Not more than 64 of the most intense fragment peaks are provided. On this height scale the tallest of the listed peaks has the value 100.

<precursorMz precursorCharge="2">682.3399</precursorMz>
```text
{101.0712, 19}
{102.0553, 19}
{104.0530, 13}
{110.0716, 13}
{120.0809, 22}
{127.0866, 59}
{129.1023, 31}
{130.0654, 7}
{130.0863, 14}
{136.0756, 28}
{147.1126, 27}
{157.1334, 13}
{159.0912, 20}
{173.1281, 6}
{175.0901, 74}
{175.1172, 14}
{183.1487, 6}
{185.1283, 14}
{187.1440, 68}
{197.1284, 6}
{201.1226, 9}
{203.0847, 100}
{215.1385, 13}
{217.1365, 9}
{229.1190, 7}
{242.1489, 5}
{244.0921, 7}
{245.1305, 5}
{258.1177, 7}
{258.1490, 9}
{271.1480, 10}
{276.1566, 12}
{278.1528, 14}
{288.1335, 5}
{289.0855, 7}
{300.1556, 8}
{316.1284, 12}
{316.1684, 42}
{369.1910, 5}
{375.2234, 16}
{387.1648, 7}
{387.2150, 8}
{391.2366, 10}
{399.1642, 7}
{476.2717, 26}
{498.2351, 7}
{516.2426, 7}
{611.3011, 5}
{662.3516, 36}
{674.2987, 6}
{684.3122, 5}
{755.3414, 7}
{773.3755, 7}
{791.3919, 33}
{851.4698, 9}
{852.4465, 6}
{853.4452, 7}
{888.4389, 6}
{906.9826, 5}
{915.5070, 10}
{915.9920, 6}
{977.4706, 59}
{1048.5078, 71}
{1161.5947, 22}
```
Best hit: AMIAWEWTVEK
Assignment confidence: 99%
Calculated mass: 1362.6642 Da
Precursor mass error: +0.8 ppm
Explained intensity: 63%
Backbone bonds with an ion: 9 of 10
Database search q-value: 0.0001
Species: Mus musculus
Precursor neutral mass: 1362.665 Da
Order taken from the database: A1-M2
Labelled peaks:
E immonium: 102.0553
M immonium: 104.0530
y1-H2O: 129.1023
y1-NH3: 130.0863
y1: 147.1126
int(IA-CO): 157.1334
W immonium: 159.0912
int(TV-CO): 173.1281
a2: 175.0901
int(IA): 185.1283
int(TV): 201.1226
b2: 203.0847
int(MI-CO): 217.1365
int(VE): 229.1190
int(MI): 245.1305
y2: 276.1566
int(WT): 288.1335
int(WE): 316.1284
b3: 316.1684
b4-H2O: 369.1910
y3: 375.2234
int(AWE): 387.1648
y4: 476.2717
y8-NH3++: 516.2426
y5: 662.3516
b6-H2O: 684.3122
y6-H2O: 773.3755
y6: 791.3919
y7: 977.4706
y8: 1048.5078
y9: 1161.5947

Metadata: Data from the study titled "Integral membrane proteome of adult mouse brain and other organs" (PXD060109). Derived from Mus musculus. The digestion used trypsin.